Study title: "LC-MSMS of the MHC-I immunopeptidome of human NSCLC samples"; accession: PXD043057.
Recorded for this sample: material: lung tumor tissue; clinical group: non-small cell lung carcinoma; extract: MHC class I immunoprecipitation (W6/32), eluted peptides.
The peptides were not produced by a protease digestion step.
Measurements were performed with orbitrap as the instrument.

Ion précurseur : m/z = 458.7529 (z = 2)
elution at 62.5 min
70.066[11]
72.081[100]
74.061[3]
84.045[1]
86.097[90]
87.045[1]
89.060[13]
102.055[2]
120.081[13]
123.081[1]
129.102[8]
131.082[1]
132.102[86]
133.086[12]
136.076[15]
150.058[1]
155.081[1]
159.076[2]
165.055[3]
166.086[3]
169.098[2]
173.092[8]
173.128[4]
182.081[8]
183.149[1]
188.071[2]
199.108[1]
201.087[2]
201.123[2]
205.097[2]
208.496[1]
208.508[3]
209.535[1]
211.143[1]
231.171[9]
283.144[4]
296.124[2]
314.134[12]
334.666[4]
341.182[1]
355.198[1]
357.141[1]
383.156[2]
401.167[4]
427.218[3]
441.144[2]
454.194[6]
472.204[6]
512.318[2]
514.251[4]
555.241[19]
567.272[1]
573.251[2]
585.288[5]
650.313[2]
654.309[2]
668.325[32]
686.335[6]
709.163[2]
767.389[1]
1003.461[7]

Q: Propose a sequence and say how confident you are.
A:
- LPTDSATVL: 99%

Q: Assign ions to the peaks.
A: 70.07 immonium P | 72.08 immonium V | 74.06 immonium T | 86.10 immonium L/I | 131.08 int. SA-28 | 132.10 y1 | 155.08 int. AT-18 | 159.08 int. SA | 173.09 int. AT | 173.13 int. TV-28 | 183.15 a2 | 199.11 int. PT | 201.12 int. TV | 211.14 b2 | 231.17 y2 | 296.12 int. PTD-18 | 314.13 int. PTD | 401.17 int. PTDS | 427.22 b4 | 472.20 int. PTDSA | 514.25 b5 | 567.27 b6-18 | 573.25 int. PTDSAT | 585.29 b6 | 668.33 b7-18 | 686.34 b7 | 767.39 b8-18